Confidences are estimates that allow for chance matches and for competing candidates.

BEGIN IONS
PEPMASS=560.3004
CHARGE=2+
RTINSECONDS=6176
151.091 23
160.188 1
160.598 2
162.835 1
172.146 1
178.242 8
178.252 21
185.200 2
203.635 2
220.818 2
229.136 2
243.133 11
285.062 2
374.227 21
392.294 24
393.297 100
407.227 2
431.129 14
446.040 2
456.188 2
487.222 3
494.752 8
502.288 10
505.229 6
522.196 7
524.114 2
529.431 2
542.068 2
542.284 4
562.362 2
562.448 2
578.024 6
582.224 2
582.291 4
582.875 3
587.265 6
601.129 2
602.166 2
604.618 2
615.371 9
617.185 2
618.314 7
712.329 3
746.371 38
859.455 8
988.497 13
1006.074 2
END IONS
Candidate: EEFVLQLEL
Certainty: high
Modifications: none; Intensity explained: 32%; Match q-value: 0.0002; Residues whose order the peaks leave open: E1-V4
What each peak is: 243.133 y2-H2O | 374.227 y3 | 487.222 b4-H2O | 502.288 y4 | 505.229 b4 | 615.371 y5 | 618.314 b5 | 746.371 b6 | 859.455 b7 | 988.497 b8

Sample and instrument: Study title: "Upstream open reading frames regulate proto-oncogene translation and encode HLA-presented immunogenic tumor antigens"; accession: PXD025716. This one is from Homo sapiens. Sample details: material: CD34-enriched hematopoietic progenitor cells from mobilized blood; clinical group: benign (no hematological malignancy); extract: HLA class I peptides (W6/32 immunoaffinity); method: nano-LC-MS/MS, Orbitrap Fusion Lumos, CID, positive. Enzyme: none (no digestion step). Acquired with CID fragmentation.